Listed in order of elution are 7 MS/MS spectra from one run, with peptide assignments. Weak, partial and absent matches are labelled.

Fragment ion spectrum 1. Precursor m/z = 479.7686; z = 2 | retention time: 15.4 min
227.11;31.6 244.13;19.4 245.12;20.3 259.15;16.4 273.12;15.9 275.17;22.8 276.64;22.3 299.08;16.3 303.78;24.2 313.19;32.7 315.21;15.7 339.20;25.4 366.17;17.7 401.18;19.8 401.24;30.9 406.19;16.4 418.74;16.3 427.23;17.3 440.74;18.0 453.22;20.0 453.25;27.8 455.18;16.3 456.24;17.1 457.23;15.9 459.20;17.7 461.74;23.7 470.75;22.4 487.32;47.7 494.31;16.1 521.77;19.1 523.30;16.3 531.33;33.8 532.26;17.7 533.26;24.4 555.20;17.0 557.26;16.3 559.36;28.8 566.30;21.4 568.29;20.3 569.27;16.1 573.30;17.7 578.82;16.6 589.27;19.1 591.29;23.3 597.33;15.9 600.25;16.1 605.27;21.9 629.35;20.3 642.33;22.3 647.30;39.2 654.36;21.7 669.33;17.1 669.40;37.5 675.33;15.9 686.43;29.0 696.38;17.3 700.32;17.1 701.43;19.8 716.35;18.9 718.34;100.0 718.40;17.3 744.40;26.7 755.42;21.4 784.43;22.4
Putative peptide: (+57.02)-SQQALVQK [unlikely, 25%]
Labelled peaks: 275.17 (y(2) +QK); 487.32 (y(4) +LV); 686.43 (y(6) +QA); 273.12 (b(2) +(+57.02)-SQ); 401.18 (b(3) +Q); 669.40 (y(6)-NH3); 455.18 (b(4)-NH3); 245.12 (a(2))

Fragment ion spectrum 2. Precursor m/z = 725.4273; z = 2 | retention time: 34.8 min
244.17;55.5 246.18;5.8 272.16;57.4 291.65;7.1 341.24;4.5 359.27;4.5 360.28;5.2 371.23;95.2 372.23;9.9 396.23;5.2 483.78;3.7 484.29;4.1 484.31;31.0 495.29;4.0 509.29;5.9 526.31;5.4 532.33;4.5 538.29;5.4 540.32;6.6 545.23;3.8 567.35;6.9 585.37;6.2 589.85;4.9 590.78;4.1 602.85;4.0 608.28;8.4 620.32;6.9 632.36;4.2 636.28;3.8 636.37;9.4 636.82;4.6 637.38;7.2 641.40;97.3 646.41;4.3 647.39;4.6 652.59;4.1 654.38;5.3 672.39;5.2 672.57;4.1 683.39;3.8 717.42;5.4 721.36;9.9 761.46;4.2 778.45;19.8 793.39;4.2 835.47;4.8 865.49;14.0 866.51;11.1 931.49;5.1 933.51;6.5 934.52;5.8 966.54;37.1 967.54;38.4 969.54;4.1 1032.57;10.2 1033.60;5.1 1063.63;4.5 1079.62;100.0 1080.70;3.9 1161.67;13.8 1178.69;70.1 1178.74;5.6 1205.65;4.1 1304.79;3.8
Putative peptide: (+57.02)-TIVITSHPGQIVK [likely, 70%]
Labelled peaks: 246.18 (y(2) +VK); 359.27 (y(3) +I); 641.40 (y(6) +PGQ); 778.45 (y(7) +H); 865.49 (y(8) +S); 966.54 (y(9) +T); 1079.62 (y(10) +I); 540.32 (y(10)^2); 1178.69 (y(11) +V); 589.85 (y(11)^2); 272.16 (b(2) +(+57.02)-TI); 371.23 (b(3) +V); 484.31 (b(4) +I); 585.37 (b(5) +T); 672.39 (b(6) +S); 602.85 (b(11)^2); 1161.67 (y(11)-NH3); 637.38 (y(12)-H2O^2); 567.35 (b(5)-H2O); 654.38 (b(6)-H2O); 396.23 (b(7)-H2O^2); 244.17 (a(2)); 495.29 (int. PGQIV); 967.54 (y(9) 13C)

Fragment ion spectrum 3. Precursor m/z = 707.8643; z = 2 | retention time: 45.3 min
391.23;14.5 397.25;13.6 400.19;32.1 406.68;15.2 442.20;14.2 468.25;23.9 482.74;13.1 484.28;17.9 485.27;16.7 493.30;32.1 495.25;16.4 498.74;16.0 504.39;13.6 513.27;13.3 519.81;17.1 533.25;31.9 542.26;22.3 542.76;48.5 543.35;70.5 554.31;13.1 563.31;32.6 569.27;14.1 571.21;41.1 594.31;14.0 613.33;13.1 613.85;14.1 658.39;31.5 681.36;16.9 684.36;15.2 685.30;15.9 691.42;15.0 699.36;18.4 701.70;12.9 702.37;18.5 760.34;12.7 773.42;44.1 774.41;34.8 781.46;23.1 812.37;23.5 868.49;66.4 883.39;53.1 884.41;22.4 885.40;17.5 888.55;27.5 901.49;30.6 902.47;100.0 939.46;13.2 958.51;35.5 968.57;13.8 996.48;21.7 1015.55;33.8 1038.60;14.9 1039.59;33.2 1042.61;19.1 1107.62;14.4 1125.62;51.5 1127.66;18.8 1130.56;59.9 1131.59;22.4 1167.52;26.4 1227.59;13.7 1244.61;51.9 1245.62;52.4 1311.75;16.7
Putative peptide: (+57.02)-LNDLEDALQQAK [likely, 80%]
Labelled peaks: 658.39 (y(6)); 773.42 (y(7) +D); 902.47 (y(8) +E); 1015.55 (y(9) +L); 1130.56 (y(10) +D); 1244.61 (y(11) +N); 400.19 (b(3) +(+57.02)-LND); 513.27 (b(4) +L); 1227.59 (y(11)-NH3); 495.25 (b(4)-H2O); 485.27 (a(4)); 699.36 (precursor-NH3^2); 1245.62 (y(11) 13C)

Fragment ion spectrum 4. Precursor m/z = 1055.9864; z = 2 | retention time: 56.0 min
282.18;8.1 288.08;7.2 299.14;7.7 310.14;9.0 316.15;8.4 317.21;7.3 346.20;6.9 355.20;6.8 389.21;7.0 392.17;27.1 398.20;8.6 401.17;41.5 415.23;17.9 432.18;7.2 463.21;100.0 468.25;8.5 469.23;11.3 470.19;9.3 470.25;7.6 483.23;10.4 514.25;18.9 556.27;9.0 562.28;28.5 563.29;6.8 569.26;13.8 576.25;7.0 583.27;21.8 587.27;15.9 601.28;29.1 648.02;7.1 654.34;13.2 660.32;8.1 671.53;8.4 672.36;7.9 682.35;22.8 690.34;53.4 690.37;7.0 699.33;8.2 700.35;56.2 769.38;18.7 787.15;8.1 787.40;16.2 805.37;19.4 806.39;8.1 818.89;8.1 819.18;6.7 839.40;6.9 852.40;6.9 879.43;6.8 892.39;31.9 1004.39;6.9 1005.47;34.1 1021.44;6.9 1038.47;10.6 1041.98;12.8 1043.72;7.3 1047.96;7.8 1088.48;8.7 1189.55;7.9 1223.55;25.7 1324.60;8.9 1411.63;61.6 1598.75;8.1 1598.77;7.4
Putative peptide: IGDDLSVSTW(+31.99)LSDGAVAGC(+57.02)R [probable, 90%]
Modifications: dioxidation on W10 and carbamidomethylation on C19; Share of listed intensity explained: 62%; Cleavages seen: 13 of 19
Labelled peaks: 392.17 (y(3) +GC(+57.02)R); 463.21 (y(4) +A); 562.28 (y(5) +V); 690.34 (y(7) +GA); 805.37 (y(8) +D); 892.39 (y(9) +S); 1005.47 (y(10) +L); 1223.55 (y(11) +W(+31.99)); 1324.60 (y(12) +T); 1411.63 (y(13) +S); 401.17 (b(4)); 514.25 (b(5) +L); 601.28 (b(6) +S); 700.35 (b(7) +V); 583.27 (b(6)-H2O); 682.35 (b(7)-H2O); 769.38 (b(8)-H2O); 1088.48 (b(10)-H2O); 672.36 (a(7)); 316.15 (int. DLS)

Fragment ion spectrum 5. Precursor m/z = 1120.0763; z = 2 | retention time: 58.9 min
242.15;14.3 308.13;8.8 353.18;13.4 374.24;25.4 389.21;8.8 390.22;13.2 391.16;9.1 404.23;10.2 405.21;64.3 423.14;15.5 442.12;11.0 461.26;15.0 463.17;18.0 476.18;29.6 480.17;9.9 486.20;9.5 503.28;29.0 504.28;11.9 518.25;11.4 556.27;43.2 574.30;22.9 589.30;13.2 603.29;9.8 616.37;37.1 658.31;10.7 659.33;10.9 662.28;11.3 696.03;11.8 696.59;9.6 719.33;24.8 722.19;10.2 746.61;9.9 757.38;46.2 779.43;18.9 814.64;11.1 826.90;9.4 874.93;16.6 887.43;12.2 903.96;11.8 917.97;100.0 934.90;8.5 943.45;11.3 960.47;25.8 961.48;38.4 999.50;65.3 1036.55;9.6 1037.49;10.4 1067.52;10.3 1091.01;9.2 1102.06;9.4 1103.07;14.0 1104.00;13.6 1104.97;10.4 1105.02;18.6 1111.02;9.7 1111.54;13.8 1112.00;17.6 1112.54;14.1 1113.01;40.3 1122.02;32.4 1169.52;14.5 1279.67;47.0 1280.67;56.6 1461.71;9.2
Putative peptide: (+57.02)-ALYPSSVGQPFQGAYLEINK [possible, 40%]
Labelled peaks: 374.24 (y(3) +INK); 503.28 (y(4) +E); 616.37 (y(5) +L); 779.43 (y(6) +Y); 1279.67 (y(11)); 917.97 (y(17)^2); 999.50 (y(18)^2 +Y); 242.15 (b(2) +(+57.02)-AL); 405.21 (b(3) +Y); 589.30 (b(5) +PS); 960.47 (b(9)); 757.38 (b(7)-H2O); 943.45 (b(9)-NH3); 556.27 (int. PSSVGQ); 1280.67 (y(11) 13C)

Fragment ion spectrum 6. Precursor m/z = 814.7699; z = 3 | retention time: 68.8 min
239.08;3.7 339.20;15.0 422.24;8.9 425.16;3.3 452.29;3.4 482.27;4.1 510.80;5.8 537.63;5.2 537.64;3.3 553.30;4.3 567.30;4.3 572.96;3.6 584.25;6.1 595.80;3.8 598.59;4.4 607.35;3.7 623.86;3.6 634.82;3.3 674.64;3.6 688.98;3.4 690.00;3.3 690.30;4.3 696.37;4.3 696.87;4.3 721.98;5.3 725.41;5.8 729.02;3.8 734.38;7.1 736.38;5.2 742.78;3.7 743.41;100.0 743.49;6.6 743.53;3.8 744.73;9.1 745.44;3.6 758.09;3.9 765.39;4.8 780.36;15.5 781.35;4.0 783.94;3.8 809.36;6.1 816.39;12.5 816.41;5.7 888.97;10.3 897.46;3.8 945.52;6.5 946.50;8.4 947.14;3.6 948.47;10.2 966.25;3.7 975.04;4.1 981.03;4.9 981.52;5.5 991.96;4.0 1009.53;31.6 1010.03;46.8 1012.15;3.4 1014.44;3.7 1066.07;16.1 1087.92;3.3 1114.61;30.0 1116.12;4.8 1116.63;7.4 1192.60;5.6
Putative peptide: DVPIGAIIC(+57.02)ITVGK(+57.02)PEDIEAFK [likely, 70%] / DVPIGAIIC(+57.02)ITVGKPED(+57.02)IEAFK [unlikely, 5%] / DVPIGAIIC(+57.02)ITVGKPE(+57.02)DIEAFK [unlikely, 5%]
Labelled peaks (top candidate): 607.35 (y(5)); 948.47 (y(8) +PED); 567.30 (y(9)^2 +K(+57.02)); 595.80 (y(10)^2 +G); 888.97 (y(15)^2); 945.52 (y(16)^2 +I); 981.03 (y(17)^2 +A); 1009.53 (y(18)^2 +G); 1066.07 (y(19)^2 +I); 1114.61 (y(20)^2 +P); 553.30 (b(6)); 975.04 (b(18)^2); 743.41 (y(13)-H2O^2); 452.29 (int. PIGAI); 584.25 (int. PEDIE); 1010.03 (y(18)^2 13C)

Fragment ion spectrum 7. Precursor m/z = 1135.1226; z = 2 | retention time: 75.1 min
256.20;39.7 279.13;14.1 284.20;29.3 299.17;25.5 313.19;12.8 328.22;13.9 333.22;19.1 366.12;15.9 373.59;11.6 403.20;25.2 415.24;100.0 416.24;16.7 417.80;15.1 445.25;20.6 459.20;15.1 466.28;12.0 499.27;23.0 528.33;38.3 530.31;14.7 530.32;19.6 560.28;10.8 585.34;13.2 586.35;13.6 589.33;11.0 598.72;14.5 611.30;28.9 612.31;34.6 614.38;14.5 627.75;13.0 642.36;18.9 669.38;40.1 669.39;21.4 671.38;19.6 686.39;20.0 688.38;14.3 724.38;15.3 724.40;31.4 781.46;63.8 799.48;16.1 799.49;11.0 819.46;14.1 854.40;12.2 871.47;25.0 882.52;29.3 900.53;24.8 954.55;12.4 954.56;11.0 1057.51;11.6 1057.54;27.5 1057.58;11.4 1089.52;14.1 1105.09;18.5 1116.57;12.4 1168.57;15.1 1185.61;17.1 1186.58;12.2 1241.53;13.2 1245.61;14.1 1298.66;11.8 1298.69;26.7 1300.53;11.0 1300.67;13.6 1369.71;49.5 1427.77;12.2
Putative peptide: (+57.02)-IIMIGTLTALQWFIYDSVK [likely, 75%]
Labelled peaks: 333.22 (y(3) +SVK); 611.30 (y(5) +YD); 724.38 (y(6) +I); 871.47 (y(7) +F); 1057.54 (y(8) +W); 1185.61 (y(9) +Q); 1298.69 (y(10) +L); 1369.71 (y(11) +A); 284.20 (b(2) +(+57.02)-II); 415.24 (b(3) +M); 528.33 (b(4) +I); 585.34 (b(5) +G); 686.39 (b(6) +T); 799.48 (b(7) +L); 900.53 (b(8) +T); 1168.57 (y(9)-NH3); 781.46 (b(7)-H2O); 882.52 (b(8)-H2O); 256.20 (a(2)); 313.19 (int. ALQ); 403.20 (int. MIGT); 499.27 (int. ALQW)

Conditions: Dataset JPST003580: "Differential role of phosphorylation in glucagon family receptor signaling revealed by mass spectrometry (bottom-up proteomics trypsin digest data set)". The sample originates from Homo sapiens. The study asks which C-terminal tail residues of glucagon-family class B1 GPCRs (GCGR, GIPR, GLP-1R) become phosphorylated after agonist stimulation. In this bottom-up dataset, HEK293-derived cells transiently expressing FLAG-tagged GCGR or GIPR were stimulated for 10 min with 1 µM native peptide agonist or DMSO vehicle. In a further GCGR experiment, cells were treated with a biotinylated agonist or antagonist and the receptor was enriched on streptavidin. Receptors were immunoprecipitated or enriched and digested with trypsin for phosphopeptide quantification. Sample conditions: strain: FreeStyle 293-F; material: cells; treatment: glucagon (1-29); dose: 1 µM; time: 10 min. Proteins were proteolysed with trypsin.